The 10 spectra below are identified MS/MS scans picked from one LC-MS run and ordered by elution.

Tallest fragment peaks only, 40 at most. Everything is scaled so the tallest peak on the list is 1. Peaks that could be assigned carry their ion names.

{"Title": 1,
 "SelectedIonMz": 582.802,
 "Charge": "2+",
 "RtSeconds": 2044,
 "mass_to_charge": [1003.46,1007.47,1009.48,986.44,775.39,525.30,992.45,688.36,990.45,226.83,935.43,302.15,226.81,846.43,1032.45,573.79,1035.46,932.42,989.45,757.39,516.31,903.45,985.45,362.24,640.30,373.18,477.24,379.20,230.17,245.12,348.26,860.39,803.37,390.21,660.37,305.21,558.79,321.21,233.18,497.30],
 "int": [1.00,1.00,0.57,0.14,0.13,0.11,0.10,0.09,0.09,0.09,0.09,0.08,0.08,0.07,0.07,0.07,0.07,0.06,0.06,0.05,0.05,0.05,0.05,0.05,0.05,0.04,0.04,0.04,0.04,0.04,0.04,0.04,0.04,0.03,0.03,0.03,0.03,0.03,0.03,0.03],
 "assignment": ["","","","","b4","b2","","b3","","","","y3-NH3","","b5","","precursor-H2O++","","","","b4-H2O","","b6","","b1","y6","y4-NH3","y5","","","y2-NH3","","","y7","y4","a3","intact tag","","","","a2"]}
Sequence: [TMTpro]-GYYSAGSR (99%)
PTMs: a TMTpro tag on the N-terminus; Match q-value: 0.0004

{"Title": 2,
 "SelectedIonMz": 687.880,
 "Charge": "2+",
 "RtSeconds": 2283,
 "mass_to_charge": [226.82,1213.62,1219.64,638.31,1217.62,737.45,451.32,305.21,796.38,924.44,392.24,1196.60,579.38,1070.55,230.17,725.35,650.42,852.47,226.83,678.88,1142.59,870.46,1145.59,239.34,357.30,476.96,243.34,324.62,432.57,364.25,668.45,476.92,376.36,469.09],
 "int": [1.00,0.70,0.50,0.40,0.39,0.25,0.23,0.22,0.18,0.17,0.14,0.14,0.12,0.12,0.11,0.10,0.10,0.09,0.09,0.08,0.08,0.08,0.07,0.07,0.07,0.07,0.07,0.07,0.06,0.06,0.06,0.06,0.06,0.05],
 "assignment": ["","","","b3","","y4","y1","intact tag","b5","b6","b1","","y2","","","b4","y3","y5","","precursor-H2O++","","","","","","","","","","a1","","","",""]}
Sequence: [TMTpro]-SMDSAQK[TMTpro] (99%)
PTMs: a TMTpro tag on the N-terminus and a TMTpro tag on K7; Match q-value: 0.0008

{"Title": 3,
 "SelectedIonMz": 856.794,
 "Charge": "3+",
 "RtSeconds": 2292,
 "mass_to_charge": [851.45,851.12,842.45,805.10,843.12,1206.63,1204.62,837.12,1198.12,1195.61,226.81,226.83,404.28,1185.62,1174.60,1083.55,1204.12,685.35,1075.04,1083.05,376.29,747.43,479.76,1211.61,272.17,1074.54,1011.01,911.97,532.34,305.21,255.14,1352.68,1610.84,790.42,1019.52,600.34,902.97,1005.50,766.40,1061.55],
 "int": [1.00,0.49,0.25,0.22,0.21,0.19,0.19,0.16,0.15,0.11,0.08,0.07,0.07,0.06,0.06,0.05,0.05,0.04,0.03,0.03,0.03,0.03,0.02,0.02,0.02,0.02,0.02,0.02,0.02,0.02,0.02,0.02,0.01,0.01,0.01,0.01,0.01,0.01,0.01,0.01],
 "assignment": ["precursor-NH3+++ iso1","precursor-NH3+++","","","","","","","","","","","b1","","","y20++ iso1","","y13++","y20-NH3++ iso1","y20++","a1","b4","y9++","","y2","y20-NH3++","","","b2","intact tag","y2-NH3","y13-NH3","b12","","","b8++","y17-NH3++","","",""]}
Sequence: [TMTpro]-VQSQAPQRPQGERPAGGFTPR (90%)
PTMs: a TMTpro tag on the N-terminus; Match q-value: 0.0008

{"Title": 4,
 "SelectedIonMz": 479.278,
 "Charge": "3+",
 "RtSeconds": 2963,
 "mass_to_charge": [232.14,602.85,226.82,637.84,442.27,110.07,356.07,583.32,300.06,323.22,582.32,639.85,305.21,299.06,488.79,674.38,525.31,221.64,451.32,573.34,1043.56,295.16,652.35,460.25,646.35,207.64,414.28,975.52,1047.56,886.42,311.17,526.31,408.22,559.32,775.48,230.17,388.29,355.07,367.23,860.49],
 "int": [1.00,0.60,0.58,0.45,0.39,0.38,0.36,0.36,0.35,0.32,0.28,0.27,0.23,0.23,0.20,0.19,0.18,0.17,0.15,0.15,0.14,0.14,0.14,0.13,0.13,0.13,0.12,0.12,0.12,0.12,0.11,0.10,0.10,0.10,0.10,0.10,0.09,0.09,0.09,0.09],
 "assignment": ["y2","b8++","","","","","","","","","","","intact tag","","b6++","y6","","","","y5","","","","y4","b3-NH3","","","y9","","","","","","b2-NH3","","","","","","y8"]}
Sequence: [TMTpro]-RDSVTLLDGR (99%)
PTMs: a TMTpro tag on the N-terminus; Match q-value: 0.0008

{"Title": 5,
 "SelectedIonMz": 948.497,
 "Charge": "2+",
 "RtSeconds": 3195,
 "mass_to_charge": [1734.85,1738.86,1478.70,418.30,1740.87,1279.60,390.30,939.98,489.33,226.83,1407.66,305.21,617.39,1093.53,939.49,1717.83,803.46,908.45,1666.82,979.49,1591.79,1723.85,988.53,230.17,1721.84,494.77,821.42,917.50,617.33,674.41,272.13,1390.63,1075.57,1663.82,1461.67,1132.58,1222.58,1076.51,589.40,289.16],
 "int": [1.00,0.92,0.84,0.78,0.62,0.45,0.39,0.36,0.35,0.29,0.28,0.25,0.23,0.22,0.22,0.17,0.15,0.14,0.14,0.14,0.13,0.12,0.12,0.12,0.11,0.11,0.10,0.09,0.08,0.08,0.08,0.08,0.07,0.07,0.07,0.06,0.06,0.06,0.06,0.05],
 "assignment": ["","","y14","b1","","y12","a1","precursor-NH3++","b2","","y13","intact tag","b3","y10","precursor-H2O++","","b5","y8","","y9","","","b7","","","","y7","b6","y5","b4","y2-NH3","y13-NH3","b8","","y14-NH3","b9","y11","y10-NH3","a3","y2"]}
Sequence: [TMTpro]-IAQGENASGFSQINR (99%)
PTMs: a TMTpro tag on the N-terminus; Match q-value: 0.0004

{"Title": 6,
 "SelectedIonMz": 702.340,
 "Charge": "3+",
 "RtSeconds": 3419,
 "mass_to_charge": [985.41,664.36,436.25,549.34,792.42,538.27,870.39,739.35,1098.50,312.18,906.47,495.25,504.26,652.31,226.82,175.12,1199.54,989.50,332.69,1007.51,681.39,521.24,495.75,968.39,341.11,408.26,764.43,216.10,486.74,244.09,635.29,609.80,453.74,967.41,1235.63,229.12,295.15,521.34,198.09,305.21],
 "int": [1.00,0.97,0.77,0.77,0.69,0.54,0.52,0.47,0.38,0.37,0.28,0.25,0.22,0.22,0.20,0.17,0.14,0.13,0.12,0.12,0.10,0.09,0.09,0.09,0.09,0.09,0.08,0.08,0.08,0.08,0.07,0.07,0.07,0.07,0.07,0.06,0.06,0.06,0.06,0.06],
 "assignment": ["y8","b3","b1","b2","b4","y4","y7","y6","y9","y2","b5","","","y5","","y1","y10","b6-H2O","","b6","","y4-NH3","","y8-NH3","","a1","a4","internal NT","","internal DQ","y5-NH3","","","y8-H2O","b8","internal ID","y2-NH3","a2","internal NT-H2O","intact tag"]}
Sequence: [TMTpro]-MIDQNTLDMSNPEHR (99%)
PTMs: a TMTpro tag on the N-terminus; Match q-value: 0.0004

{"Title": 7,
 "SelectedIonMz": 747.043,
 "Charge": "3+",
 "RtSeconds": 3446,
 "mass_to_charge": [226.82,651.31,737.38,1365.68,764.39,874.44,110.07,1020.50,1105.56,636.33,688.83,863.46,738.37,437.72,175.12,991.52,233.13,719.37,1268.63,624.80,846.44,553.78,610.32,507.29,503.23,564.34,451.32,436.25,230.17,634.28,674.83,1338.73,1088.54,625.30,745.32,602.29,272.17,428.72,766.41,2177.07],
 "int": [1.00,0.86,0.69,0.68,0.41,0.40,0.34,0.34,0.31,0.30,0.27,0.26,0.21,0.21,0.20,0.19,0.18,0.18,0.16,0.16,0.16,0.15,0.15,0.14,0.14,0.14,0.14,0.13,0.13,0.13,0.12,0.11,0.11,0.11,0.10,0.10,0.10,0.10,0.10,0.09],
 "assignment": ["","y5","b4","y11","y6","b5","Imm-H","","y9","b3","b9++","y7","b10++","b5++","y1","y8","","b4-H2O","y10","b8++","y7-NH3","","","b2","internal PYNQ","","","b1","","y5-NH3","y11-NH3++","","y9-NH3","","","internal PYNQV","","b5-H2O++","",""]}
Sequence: [TMTpro]-MAETHPYNQVIPYTDR (99%)
PTMs: a TMTpro tag on the N-terminus; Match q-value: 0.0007

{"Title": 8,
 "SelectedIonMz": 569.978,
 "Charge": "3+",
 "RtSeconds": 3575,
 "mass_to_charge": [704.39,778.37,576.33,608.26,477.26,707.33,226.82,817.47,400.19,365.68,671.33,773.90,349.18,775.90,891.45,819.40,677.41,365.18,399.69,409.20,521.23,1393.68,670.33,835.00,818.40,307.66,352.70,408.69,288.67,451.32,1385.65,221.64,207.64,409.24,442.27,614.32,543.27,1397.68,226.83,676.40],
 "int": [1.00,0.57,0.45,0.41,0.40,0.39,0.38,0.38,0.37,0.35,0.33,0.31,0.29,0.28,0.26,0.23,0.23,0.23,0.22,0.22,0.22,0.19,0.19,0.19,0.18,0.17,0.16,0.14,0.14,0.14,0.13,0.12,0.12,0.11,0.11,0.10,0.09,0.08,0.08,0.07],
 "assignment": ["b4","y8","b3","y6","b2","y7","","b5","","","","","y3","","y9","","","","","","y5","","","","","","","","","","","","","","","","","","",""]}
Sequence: [TMTpro]-GDVQLIAVSGDSSR (99%)
PTMs: a TMTpro tag on the N-terminus; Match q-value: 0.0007

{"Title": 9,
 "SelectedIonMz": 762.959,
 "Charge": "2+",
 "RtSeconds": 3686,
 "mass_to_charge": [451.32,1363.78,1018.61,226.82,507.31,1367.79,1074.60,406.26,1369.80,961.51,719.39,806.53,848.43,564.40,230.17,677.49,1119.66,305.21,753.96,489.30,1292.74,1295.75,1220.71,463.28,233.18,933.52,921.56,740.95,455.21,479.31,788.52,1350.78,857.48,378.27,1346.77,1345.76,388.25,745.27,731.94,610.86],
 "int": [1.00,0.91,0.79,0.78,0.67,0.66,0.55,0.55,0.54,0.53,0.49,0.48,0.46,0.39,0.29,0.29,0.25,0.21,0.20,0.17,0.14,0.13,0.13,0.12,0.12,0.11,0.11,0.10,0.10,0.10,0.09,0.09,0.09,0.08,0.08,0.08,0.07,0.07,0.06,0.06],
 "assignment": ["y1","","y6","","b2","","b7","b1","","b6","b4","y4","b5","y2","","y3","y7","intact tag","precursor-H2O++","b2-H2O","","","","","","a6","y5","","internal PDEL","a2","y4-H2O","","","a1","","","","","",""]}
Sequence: [TMTpro]-TTPDELIK[TMTpro] (99%)
PTMs: a TMTpro tag on the N-terminus and a TMTpro tag on K8; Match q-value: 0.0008

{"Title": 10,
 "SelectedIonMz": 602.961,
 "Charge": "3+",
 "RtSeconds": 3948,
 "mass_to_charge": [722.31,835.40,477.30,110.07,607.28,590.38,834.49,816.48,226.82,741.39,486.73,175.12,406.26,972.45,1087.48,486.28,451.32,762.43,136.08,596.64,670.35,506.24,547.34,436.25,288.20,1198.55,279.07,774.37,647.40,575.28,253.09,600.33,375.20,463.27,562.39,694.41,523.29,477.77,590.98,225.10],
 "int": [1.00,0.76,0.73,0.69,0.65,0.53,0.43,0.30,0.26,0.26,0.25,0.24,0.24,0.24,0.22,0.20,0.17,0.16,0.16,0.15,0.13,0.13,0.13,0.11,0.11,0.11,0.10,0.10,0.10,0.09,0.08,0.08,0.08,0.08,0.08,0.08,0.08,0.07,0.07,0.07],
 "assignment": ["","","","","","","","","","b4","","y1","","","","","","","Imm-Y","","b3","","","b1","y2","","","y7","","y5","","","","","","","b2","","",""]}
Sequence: [TMTpro]-MSFAYEAQGDDLR (90%)
PTMs: a TMTpro tag on the N-terminus; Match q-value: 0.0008

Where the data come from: Organism(s): Bdellovibrio bacteriovorus HD100. The sample: strain: HD100 and K-12 MG1655; material: cell pellet; genotype: wild type; medium: Ca/HEPES buffer. The proteins had been digested by trypsin. The mass spectrometer used for acquisition was Orbitrap Fusion Lumos.